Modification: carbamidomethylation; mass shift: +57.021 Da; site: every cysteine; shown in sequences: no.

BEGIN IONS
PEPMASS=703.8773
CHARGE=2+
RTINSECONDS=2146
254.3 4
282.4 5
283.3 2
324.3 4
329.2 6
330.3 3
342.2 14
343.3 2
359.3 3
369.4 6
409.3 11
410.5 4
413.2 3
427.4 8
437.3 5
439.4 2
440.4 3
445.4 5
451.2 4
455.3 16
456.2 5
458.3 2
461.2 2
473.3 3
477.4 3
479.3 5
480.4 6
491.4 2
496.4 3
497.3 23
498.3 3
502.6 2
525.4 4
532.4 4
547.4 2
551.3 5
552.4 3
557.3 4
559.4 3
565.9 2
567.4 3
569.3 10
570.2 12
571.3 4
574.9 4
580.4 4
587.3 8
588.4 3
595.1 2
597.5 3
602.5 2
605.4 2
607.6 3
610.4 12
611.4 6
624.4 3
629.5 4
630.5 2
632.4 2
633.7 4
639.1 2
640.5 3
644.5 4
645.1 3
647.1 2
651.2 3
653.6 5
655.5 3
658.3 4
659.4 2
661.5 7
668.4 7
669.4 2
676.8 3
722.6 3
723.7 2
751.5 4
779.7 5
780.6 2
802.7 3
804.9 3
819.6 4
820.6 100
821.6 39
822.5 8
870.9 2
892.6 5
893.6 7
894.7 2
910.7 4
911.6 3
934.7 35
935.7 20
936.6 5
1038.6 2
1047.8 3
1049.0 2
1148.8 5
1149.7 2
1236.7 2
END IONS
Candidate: EETLNPIIQDTK(+6.02)
Reliability: 99%
PTMs: a heavy SILAC label on K12
Precursor error: +0.3 ppm
Intensity explained: 59%
Bond coverage: 8 of 11
Protein's organism: Saccharomyces cerevisiae
Neutral mass: 1405.740 Da
Stretches of unproven order: P6-I7, T11-K12
Peak labels: 254.3 (y2+ +TK(+6.02)), 369.4 (y3+ +D), 497.3 (y4+ +Q), 610.4 (y5+ +I), 820.6 (y7+ +PI), 934.7 (y8+ +N), 1047.8 (y9+ +L), 1148.8 (y10+ +T), 473.3 (b4+), 587.3 (b5+ +N), 910.7 (b8+ +PII), 1038.6 (b9+ +Q), 342.2 (b3-H2O+), 455.3 (b4-H2O+), 569.3 (b5-H2O+), 570.2 (b5-NH3+), 892.6 (b8-H2O+), 893.6 (b8-NH3+), 1236.7 (b11-H2O+), 445.4 (a4+), 559.4 (a5+), 456.2 (b4-H2O+ iso1), 498.3 (y4+ iso1), 571.3 (b5-NH3+ iso1), 588.4 (b5+ iso1), 611.4 (y5+ iso1), 821.6 (y7+ iso1), 894.7 (b8-NH3+ iso1), 935.7 (y8+ iso1), 1149.7 (y10+ iso1)

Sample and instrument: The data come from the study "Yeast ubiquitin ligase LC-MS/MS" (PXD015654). Organism of origin: Saccharomyces cerevisiae. Experimental condition: material: cells; medium: synthetic complete medium (SILAC light/heavy); time: early logarithmic phase. Protein cleavage by trypsin. Which instrument and fragmentation? LTQ Orbitrap Velos and CID. Fragment masses are of low resolution, good to about 0.5 m/z.